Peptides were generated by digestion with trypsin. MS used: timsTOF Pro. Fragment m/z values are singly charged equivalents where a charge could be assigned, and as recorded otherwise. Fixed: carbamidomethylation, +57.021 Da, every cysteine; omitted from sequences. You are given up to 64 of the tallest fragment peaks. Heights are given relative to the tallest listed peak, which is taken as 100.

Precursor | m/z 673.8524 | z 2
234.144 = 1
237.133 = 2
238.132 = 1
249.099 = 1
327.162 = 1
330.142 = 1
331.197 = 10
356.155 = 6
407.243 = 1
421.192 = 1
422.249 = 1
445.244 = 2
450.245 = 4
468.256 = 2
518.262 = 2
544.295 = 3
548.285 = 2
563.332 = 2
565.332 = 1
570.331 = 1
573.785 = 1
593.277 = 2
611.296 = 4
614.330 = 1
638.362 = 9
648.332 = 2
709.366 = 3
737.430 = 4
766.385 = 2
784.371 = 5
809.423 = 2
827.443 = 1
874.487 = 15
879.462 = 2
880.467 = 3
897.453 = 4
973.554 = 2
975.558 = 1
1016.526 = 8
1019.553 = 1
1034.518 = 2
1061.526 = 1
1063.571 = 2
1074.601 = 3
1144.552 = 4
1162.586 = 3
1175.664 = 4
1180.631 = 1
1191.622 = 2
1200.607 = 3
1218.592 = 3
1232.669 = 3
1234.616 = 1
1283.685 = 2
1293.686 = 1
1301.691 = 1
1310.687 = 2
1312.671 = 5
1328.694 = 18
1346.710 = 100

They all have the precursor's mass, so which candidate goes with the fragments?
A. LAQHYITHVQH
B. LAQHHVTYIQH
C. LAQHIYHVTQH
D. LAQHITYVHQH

Option D.

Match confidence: 99%
Annotated peaks: 421.192 (y(3)), 422.249 (a(4)), 450.245 (b(4)), 563.332 (b(5)), 784.371 (y(6)), 809.423 (b(7)-H2O), 827.443 (b(7)), 879.462 (y(7)-H2O), 897.453 (y(7)), 1016.526 (y(8)-H2O), 1034.518 (y(8)), 1063.571 (b(9)), 1144.552 (y(9)-H2O), 1162.586 (y(9)), 1191.622 (b(10))